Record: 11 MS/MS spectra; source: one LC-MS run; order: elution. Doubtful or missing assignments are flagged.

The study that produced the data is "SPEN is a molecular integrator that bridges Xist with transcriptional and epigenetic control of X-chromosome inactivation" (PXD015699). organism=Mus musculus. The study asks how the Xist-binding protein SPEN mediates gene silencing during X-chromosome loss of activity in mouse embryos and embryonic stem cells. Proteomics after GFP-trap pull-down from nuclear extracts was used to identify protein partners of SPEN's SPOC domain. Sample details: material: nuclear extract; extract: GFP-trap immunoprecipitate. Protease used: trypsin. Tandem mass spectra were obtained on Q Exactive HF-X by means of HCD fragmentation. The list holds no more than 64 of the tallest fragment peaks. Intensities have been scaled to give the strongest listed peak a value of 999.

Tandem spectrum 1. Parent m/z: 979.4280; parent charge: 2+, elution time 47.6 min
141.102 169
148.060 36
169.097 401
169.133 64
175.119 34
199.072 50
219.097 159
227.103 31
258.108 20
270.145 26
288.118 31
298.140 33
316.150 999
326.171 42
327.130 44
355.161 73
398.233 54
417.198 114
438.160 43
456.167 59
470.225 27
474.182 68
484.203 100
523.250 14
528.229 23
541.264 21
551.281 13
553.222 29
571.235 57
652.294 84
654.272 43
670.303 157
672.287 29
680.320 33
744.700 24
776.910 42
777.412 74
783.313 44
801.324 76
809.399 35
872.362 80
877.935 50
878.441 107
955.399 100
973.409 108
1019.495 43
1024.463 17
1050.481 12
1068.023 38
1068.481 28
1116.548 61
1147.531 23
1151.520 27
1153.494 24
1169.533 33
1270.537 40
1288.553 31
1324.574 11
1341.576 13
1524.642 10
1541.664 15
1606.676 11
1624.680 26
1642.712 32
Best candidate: EAGSEPVPEQESTEATPAE (0.75)
Measured neutral mass: 1956.841 Da
Marked peaks: 141.102 internal PA-CO; 148.060 y(1); 169.097 internal PA; 219.097 y(2); 227.103 internal EP; 258.108 b(3); 270.145 internal ATP; 298.140 y(3)-H2O; 316.150 y(3); 326.171 internal EPV; 327.130 b(4)-H2O; 355.161 internal PEQ; 417.198 y(4); 470.225 y(5)-H2O; 474.182 b(5); 484.203 internal PEQE; 551.281 internal PVPEQ; 553.222 b(6)-H2O; 571.235 b(6); 652.294 b(7)-H2O; 670.303 b(7); 672.287 internal PEQEST; 680.320 internal PVPEQE; 1024.463 b(10); 1153.494 b(11); 1270.537 y(12)-H2O; 1288.553 y(12); 1341.576 b(13); 1524.642 b(15)-NH3; 1541.664 b(15); 1642.712 b(16)

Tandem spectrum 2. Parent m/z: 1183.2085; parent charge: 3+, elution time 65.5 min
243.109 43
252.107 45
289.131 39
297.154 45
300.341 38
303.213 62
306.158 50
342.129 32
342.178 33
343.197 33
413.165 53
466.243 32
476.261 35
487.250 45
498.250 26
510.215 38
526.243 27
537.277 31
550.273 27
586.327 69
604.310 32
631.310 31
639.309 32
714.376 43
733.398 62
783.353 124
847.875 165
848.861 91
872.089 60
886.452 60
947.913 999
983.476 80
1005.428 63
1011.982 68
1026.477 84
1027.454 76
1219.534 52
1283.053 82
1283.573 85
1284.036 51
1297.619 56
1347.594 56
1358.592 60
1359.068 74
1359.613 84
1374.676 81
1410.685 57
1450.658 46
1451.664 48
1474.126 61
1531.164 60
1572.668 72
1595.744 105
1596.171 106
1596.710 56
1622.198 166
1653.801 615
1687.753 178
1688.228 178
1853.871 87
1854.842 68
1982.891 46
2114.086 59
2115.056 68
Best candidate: ANGVEINREQWIQDAEECD[Dehydrated]RAGSVATCQAVM[Oxidation]R (0.15); or ANGVEINREQWIQDAEECDRAGS[Dehydrated]VATCQAVM[Oxidation]R (0.15); or ANGVEINREQWIQDAEECDRAGSVAT[Dehydrated]CQAVM[Oxidation]R (0.10)
Too few site-determining ions to place the modification firmly.
Measured neutral mass: 3546.604 Da
Marked peaks under the best match: 243.109 b(3); 342.178 b(4); 783.353 y(15)++; 847.875 y(16)++; 947.913 y(18)++; 983.476 b(9); 1005.428 y(19)++; 1283.053 y(23)++; 1297.619 b(11); 1347.594 y(24)++; 1410.685 b(12); 1474.126 y(26)-NH3++; 1653.801 b(14); 1853.871 b(16); 1982.891 b(17)

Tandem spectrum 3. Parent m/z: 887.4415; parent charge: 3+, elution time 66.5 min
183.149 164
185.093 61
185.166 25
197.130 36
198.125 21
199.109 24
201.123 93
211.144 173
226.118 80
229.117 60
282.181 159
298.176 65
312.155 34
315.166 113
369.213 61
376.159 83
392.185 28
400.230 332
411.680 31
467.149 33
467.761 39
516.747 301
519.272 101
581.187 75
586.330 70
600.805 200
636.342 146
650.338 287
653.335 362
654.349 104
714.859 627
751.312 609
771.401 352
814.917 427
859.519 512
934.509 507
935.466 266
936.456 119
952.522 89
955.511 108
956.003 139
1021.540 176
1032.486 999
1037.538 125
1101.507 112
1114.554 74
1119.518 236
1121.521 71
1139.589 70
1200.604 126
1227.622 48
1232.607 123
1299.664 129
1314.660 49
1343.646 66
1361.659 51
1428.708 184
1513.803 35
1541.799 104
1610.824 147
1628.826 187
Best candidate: KADGPRPSLDYVELSPLAPSS[Phospho]PQR (0.80); or KADGPRPSLDYVELSPLAPS[Phospho]SPQR (0.10)
Too few site-determining ions to place the modification firmly.
Source protein: TRIO and F-actin-binding protein (Triobp, Q99KW3)
Measured neutral mass: 2659.303 Da
Marked peaks under the best match: 183.149 internal PL-CO; 185.093 internal PS; 201.123 internal SL; 211.144 internal PL; 226.118 b(5)-H2O++; 229.117 internal LD; 282.181 internal PLA; 298.176 internal PSL; 315.166 b(3); 369.213 internal SPLA; 376.159 y(6)++; 400.230 y(3); 411.680 y(7)++; 467.761 y(9)-H3PO4++; 516.747 y(9)++; 519.272 b(10)++; 600.805 b(11)++; 650.338 b(12)++; 653.335 y(6)-H3PO4; 714.859 b(13)++; 751.312 y(6); 771.401 b(14)++; 814.917 b(15)++; 934.509 y(9)-H3PO4; 955.511 b(18)++; 1021.540 y(10)-H3PO4; 1032.486 y(9); 1037.538 b(10); 1101.507 y(10)-H2O; 1119.518 y(10); 1200.604 b(11); 1232.607 y(11); 1299.664 b(12); 1343.646 y(12)-H2O; 1428.708 b(13); 1513.803 a(14); 1541.799 b(14); 1610.824 b(15)-H2O; 1628.826 b(15)

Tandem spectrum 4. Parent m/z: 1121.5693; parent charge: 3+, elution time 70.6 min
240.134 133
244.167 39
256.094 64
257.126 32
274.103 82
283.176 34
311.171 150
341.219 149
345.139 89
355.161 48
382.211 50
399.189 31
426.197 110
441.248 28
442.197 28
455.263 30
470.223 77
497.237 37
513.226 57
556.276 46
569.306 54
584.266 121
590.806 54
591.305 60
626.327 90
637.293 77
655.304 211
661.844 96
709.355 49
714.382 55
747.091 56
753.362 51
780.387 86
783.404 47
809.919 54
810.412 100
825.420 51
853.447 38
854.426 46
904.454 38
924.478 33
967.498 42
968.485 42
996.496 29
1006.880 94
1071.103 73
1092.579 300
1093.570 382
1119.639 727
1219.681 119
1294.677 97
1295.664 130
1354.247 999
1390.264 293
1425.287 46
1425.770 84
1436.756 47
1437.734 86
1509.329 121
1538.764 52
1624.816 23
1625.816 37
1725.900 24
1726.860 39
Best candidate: LAQQQANAAAAAAAAAATATSTAATTPAAAAQQ[Deamidated]NPPK (0.40); or LAQQQANAAAAAAAAAATATSTAATTPAAAAQ[Deamidated]QNPPK (0.40); or LAQQQANAAAAAAAAAATATSTAATTPAAAAQQN[Deamidated]PPK (0.05)
Too few site-determining ions to place the modification firmly.
Source protein: F-box-like/WD repeat-containing protein TBL1X (Tbl1x, Q9QXE7)
Measured neutral mass: 3361.686 Da
Marked peaks under the best match: 244.167 y(2); 341.219 y(3); 441.248 b(4); 455.263 y(4); 569.306 b(5); 783.404 y(7); 825.420 b(8); 854.426 y(8); 967.498 b(10); 1093.570 y(11); 1295.664 y(13); 1437.734 y(15); 1538.764 y(16); 1625.816 y(17); 1726.860 y(18)

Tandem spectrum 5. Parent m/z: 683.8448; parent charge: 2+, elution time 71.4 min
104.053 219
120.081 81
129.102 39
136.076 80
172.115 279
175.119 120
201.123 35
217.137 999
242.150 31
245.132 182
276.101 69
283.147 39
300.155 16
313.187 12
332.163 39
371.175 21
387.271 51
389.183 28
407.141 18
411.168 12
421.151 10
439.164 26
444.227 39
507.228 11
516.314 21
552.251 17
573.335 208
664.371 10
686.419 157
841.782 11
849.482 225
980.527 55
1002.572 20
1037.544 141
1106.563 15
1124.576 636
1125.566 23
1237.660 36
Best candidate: no reliable match
Measured neutral mass: 1365.675 Da

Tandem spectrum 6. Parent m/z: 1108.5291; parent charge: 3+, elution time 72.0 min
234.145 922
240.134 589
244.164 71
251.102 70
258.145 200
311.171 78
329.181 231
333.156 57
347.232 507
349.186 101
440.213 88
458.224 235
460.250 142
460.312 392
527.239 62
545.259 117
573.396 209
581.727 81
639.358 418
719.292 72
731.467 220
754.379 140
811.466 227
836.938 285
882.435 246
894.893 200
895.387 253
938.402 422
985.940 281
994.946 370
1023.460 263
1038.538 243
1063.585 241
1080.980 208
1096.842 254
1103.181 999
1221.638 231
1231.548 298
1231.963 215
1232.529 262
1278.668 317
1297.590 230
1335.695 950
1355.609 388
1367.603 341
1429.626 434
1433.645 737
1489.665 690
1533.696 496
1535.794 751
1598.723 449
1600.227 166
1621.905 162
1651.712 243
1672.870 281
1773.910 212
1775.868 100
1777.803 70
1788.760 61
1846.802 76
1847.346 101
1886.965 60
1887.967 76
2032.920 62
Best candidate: KESE[Dehydrated]SCDCLQGFQLTHSLGGGTGSGMGTLLISK (0.20); or KESESCD[Dehydrated]CLQGFQLTHSLGGGTGSGMGTLLISK (0.20); or KES[Dehydrated]ESCDCLQGFQLTHSLGGGTGSGMGTLLISK (0.20); or KESES[Dehydrated]CDCLQGFQLTHSLGGGTGSGMGTLLISK (0.20)
Too few site-determining ions to place the modification firmly.
Measured neutral mass: 3322.565 Da
Marked peaks under the best match: 234.145 y(2); 240.134 b(2)-H2O; 258.145 b(2); 333.156 internal QGF; 347.232 y(3); 460.312 y(4); 573.396 y(5); 581.727 b(11)++; 719.292 b(13)++; 731.467 y(7); 836.938 y(18)++; 894.893 b(16)++; 895.387 b(16)++ isotope; 938.402 b(17)++; 985.940 b(18)-H2O++; 994.946 b(18)++; 1023.460 b(19)++; 1063.585 y(11); 1221.638 y(13); 1231.548 b(25)++; 1278.668 y(14); 1335.695 y(15); 1367.603 b(28)-NH3++; 1533.696 y(31)++; 1535.794 y(17); 1651.712 b(15); 1672.870 y(18); 1773.910 y(19); 1788.760 b(16)

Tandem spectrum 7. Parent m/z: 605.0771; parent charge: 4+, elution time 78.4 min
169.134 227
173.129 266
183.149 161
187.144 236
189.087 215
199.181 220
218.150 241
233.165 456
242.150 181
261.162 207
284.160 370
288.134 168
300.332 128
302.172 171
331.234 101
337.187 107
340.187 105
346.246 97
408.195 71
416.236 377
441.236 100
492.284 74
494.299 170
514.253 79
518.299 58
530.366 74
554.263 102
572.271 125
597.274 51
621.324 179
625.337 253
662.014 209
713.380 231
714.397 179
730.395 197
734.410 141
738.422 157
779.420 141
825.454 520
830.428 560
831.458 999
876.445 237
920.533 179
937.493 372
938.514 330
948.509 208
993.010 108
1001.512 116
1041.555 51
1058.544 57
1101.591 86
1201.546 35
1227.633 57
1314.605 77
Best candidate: TSILQTLCEQLRQENEALKAK picked at isotope +1 (0.90)
Calculated monoisotopic mass: 2415.2792 Da
Share of listed intensity explained: 26%
Source protein: TNFAIP3-interacting protein 1 (Tnip1, Q9WUU8)
Measured neutral mass: 2416.279 Da (M+1 peak)
Marked peaks: 189.087 b(2); 218.150 y(2); 284.160 b(3)-H2O; 302.172 b(3); 346.246 y(3); 530.366 y(5); 625.337 y(16)+++; 714.397 y(12)++; 830.428 y(14)++; 937.493 y(16)++; 993.010 y(17)-NH3++; 1001.512 y(17)++

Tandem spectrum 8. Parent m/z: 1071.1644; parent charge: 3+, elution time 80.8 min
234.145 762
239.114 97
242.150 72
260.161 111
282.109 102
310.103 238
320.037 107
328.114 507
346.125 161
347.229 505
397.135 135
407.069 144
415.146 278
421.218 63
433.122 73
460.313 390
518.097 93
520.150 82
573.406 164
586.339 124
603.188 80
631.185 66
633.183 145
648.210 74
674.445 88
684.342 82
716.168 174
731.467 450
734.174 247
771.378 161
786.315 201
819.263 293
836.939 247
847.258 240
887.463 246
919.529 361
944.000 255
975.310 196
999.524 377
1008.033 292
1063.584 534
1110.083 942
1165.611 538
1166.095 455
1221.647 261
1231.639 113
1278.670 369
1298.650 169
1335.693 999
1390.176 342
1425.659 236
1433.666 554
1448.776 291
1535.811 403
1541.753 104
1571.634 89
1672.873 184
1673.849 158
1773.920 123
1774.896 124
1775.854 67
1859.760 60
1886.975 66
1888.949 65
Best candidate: ESESCD[Dehydrated]CLQGFQLTH[Oxidation]SLGGGTGSGMGTLLISK (0.40)
Measured neutral mass: 3210.471 Da
Marked peaks: 234.145 y(2); 242.150 internal LQ; 328.114 b(3)-H2O; 346.125 b(3); 347.229 y(3); 415.146 b(4)-H2O; 460.313 y(4); 633.183 b(6); 674.445 y(6); 731.467 y(7); 919.529 y(9); 1063.584 y(11); 1221.647 y(13); 1278.670 y(14); 1335.693 y(15); 1390.176 y(28)++; 1448.776 y(16); 1535.811 y(17); 1859.760 b(17)-NH3

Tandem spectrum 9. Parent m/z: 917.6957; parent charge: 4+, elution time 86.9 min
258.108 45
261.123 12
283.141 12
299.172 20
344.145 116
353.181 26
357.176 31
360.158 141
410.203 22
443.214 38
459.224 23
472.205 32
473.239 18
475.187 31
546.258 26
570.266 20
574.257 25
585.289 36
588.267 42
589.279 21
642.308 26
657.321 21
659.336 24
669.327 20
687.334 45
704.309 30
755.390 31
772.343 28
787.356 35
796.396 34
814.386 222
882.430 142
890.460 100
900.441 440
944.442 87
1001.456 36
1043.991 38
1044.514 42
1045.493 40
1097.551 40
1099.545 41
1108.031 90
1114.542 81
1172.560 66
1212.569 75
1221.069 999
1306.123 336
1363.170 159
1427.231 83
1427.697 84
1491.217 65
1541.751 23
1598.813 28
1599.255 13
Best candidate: LMDLDVEQLGIPEQEYSCVIKM[Oxidation]PSGE[Dehydrated]FARICR (0.15); or LMDLDVEQLGIPEQEYSCVIKM[Oxidation]PS[Dehydrated]GEFARICR (0.15)
Too few site-determining ions to place the modification firmly.
Measured neutral mass: 3666.754 Da
Marked peaks under the best match: 258.108 internal EQ; 299.172 internal QLG; 344.145 internal DLD; 357.176 internal VEQ; 360.158 b(3); 443.214 internal DLDV; 472.205 internal DVEQ; 473.239 b(4); 475.187 internal MDLD; 570.266 b(5)-H2O; 588.267 b(5); 669.327 b(6)-H2O; 687.334 b(6); 814.386 y(21)+++; 944.442 b(8); 1043.991 y(18)++; 1099.545 y(10)-H2O; 1108.031 y(19)++; 1114.542 b(10); 1172.560 y(20)++; 1212.569 y(21)-NH3++; 1221.069 y(21)++; 1306.123 y(23)++; 1491.217 y(26)++

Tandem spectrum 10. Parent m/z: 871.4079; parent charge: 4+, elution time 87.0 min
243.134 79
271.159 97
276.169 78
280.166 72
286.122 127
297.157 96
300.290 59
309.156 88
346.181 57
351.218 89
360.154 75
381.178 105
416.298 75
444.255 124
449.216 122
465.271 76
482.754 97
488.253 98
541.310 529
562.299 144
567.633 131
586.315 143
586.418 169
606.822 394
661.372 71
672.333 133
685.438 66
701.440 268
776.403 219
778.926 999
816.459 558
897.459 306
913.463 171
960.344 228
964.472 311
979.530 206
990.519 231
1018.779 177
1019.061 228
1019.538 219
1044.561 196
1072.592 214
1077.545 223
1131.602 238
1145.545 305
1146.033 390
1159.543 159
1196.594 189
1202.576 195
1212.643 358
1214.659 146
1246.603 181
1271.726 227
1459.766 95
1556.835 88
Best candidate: AIVDCGFEHPSEVQHECIPQAILGMDVLCQAK picked at isotope +2 (0.45); or AIVDCGFEHPSEVQ[Deamidated]HECIPQAILGMDVLCQAK picked at isotope +1 (0.05); or AIVDCGFEHPSEVQHECIPQ[Deamidated]AILGMDVLCQAK picked at isotope +1 (0.05)
The 1 Da shift has two readings: isotope or deamidation.
Measured neutral mass: 3481.602 Da (M+2 peak)
Marked peaks under the best match: 449.216 y(4); 562.299 y(5); 661.372 y(6); 776.403 y(7); 964.472 y(9); 1077.545 y(10); 1146.033 b(21)++; 1202.576 b(22)++; 1246.603 y(23)-NH3++

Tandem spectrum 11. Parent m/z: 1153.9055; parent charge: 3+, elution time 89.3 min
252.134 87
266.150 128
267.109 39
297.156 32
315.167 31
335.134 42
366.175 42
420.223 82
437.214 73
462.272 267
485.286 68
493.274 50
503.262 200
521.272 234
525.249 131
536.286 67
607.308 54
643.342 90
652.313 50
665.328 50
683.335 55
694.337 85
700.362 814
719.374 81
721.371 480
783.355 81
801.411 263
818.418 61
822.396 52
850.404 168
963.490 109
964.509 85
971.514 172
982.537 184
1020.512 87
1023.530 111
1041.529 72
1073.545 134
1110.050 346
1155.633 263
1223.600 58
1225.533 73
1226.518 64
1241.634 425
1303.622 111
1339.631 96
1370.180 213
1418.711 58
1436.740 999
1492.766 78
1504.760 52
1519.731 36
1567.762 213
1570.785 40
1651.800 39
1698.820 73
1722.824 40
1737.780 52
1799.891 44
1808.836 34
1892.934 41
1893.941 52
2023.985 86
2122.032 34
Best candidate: GAMPPAPVPPGTPAPPGPATMMPD[Dehydrated]GTLGLTPPTTER (0.25); or GAMPPAPVPPGTPAPPGPATMMPDGT[Dehydrated]LGLTPPTTER (0.15)
Too few site-determining ions to place the modification firmly.
Measured neutral mass: 3458.695 Da
Marked peaks under the best match: 252.134 internal PPG; 266.150 internal PPA; 420.223 internal PAPPG; 462.272 internal PPAPV; 521.272 internal PPGTPA; 525.249 b(6); 683.335 y(6)-NH3; 700.362 y(6); 721.371 b(8); 801.411 y(7); 818.418 b(9); 971.514 y(9); 1073.545 b(12); 1110.050 y(22)++; 1241.634 b(14); 1370.180 y(28)++; 1436.740 y(14); 1492.766 b(17); 1698.820 y(16); 1892.934 b(21); 1893.941 b(21) isotope; 2023.985 b(22); 2122.032 y(21)